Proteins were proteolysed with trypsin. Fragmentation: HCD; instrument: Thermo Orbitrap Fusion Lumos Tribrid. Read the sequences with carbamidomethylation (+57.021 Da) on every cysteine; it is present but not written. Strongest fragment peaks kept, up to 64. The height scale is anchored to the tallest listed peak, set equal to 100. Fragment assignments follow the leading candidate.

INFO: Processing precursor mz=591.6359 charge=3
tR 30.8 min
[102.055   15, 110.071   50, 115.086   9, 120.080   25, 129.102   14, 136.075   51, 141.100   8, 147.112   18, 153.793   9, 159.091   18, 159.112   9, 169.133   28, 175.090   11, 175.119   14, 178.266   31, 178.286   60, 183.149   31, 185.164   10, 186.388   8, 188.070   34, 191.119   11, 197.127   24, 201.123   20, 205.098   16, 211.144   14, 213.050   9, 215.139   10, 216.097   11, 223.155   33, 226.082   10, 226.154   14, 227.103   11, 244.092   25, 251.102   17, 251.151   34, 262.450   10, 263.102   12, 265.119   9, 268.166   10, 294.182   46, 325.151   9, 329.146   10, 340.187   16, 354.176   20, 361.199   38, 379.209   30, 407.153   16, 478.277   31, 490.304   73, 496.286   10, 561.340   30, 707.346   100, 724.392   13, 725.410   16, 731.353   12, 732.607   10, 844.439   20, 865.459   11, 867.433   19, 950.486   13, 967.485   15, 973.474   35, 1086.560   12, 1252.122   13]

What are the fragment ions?
147.112 y1 +K
294.182 y2 +F
197.127 y3²⁺ +V
490.304 y4 +P
561.340 y5 +A
967.485 y8 +NEY
251.151 b2 +HI
379.209 b3 +Q
478.277 b4 +V
707.346 b6 +ND
354.176 b6²⁺
129.102 y1-H2O
361.199 b3-H2O
731.353 b13-H2O²⁺
223.155 a2
216.097 internal NE-CO
226.082 internal NE-H2O
244.092 internal NE
268.166 internal APV
329.146 internal VND
407.153 internal NEY
102.055 Imm-E
110.071 Imm-H
120.080 Imm-F
136.075 Imm-Y

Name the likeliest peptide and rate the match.
HIQVNDVNEYAPVFK 0.99

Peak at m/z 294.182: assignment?
m/z 294.182 is due to y2, that is, the last 2 residues (FK), charge 1+.

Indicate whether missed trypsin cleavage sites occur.
No missed sites.